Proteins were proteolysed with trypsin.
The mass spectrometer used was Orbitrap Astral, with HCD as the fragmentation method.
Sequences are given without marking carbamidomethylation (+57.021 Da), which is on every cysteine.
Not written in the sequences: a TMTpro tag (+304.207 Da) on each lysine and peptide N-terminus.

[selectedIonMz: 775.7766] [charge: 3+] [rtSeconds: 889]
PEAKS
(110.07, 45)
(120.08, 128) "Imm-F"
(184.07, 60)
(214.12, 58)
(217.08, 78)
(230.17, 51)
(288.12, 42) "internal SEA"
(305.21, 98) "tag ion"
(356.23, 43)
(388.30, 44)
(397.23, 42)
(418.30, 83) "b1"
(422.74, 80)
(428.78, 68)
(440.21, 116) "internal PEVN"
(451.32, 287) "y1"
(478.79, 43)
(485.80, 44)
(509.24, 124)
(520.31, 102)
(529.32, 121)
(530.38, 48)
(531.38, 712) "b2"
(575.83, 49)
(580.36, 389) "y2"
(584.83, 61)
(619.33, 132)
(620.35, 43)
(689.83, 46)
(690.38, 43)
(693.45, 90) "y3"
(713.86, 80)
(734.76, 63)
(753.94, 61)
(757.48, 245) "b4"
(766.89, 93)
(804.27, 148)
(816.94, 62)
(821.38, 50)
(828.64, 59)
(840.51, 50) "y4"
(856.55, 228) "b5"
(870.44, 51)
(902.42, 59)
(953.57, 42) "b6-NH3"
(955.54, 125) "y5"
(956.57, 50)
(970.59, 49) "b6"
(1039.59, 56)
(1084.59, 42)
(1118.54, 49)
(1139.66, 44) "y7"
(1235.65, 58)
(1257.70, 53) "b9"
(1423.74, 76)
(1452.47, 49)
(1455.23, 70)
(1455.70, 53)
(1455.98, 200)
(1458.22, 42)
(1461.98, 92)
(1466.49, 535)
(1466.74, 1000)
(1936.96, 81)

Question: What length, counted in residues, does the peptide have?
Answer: The peptide has 15 residues.

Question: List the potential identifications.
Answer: LLPEVNSEAIDFLEK
How sure: 0.99
Could also be: -

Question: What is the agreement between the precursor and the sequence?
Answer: The m/z calculates to 775.7781, so the error is -1.9 ppm.

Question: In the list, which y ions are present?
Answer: y1, y2, y3, y4, y5 and y7.

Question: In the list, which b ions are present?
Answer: b1, b2, b4, b5, b6 and b9.